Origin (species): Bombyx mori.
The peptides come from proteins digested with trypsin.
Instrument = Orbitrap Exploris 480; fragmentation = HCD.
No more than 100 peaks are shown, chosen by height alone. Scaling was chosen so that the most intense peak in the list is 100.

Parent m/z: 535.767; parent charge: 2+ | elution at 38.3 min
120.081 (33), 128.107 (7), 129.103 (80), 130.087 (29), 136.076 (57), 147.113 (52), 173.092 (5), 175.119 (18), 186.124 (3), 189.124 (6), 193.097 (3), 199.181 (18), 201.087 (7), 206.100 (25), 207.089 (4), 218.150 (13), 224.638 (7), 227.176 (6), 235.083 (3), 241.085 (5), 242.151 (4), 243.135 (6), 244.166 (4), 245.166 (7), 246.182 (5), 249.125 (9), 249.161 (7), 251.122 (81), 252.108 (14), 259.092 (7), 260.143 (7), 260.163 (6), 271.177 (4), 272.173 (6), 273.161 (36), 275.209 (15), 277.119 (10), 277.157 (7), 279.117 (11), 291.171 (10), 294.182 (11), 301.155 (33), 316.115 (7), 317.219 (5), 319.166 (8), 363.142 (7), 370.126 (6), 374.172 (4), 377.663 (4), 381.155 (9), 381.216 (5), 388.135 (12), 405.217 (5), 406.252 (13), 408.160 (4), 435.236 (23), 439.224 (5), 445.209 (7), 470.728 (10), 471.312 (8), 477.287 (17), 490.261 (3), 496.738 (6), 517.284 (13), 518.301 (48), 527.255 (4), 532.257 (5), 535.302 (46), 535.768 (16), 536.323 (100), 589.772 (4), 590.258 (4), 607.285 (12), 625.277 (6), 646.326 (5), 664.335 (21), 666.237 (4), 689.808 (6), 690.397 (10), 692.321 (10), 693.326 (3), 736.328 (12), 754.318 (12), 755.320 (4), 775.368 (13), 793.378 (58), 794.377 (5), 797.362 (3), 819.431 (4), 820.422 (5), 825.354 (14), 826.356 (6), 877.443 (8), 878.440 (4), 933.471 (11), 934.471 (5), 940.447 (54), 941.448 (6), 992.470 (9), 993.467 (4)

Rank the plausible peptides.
{"HNEPFEAVK": "99%"}

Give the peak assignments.
129.10,y1-H2O+
147.11,y1+
120.08,Imm-F
130.09,y1-NH3+
535.77,prec++
825.35,b7+
252.11,b2+
754.32,b6+
933.47,y8+
381.16,b3+
363.14,b3-H2O+
826.36,b7+ 13C
625.28,b5+
246.18,y2+
934.47,y8+ 13C
317.22,y3+
819.43,y7+
527.26,prec-NH3++
755.32,b6+ 13C
377.66,b6++
797.36,a7+
235.08,b2-NH3+
Apparently also in the isolation window: MFEEEMKK [z=2] - y2+ 275.21, b2+ 279.12, y3+ 406.25, b3+ 408.16, y5+ 664.34, y6+ 793.38, y7+ 940.45